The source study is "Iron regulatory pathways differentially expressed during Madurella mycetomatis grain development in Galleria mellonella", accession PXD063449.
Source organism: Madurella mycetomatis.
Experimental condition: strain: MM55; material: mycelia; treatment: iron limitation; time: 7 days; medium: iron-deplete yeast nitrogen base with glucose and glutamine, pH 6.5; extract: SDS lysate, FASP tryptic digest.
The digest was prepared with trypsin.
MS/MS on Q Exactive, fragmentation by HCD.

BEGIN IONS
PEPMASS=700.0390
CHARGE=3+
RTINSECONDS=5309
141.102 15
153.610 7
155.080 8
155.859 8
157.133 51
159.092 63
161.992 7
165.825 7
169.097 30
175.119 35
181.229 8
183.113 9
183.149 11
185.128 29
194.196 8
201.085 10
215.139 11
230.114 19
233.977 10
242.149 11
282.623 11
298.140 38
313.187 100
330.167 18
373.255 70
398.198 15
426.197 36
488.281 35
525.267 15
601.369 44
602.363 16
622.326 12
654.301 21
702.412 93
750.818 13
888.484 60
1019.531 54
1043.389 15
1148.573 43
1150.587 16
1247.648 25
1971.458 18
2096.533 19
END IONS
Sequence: ALQIPAEQVEMWTIDVVR
Chance of being right: 0.99
Elemental formula: C94H152N24O28S
Calculated mass: 2097.0929 Da
Matched intensity: 77%
Cleavages seen: 11 of 17
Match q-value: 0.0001
Taxon: Madurella mycetomatis
Observed mass: 2097.095 Da
Order taken from the database: A1-L2, I4-Q8
Assignments:
mz,ion
141.10,PA-CO internal
157.13,a2
159.09,immonium W
169.10,PA internal
175.12,y1
185.13,b2
201.09,AE internal
215.14,TI internal
242.15,LQ internal
298.14,PAE internal
313.19,b3
330.17,TID internal
373.26,y3
426.20,PAEQ internal
488.28,y4
525.27,PAEQV internal
601.37,y5
702.41,y6
888.48,y7
1019.53,y8
1148.57,y9
1247.65,y10